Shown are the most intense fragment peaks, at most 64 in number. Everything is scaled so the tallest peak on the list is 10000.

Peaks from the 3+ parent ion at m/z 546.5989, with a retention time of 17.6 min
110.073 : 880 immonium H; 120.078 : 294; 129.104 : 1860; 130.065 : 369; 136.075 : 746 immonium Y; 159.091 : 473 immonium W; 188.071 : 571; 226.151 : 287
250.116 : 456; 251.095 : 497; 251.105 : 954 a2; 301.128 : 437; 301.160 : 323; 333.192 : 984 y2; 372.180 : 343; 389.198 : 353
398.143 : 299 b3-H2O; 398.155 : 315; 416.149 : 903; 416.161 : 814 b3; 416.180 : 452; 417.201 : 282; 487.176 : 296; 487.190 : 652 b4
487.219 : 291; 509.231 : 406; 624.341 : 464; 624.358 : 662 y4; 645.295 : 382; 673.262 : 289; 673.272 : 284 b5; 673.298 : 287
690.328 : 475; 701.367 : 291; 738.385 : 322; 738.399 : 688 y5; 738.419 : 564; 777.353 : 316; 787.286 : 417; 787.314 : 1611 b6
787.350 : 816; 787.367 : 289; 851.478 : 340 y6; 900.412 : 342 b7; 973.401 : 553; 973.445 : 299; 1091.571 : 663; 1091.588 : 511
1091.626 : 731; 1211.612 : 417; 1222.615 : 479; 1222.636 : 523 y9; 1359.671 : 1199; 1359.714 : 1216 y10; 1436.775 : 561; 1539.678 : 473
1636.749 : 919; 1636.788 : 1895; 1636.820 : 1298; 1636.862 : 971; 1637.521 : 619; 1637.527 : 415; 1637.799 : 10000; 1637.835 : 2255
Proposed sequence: DYHAWNINYKKW, 0.99
Mods: none
Chemical formula: C79H104N20O19
Calculated monoisotopic mass: 1636.7787 Da
Share of listed intensity explained: 23%
Cleavages seen: 8 of 11
Protein: Voltage-gated hydrogen channel 1 (HVCN1, Q96D96)
Organism: Homo sapiens
Measured neutral mass: 1636.775 Da

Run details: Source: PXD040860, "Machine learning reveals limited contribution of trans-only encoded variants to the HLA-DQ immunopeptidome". The sample analysed here came from Homo sapiens. Sample conditions: run type: fraction series; strain: IHW09072; material: HLA-homozygous B lymphoblastoid cells; medium: RPMI with 15% fetal bovine serum and sodium pyruvate; extract: HLA-DQ-bound peptides (SPVL3 antibody affinity eluate); fraction: RP-HPLC fraction 22. The workflow contained no protease digestion step. The instrument used was TripleTOF 5600.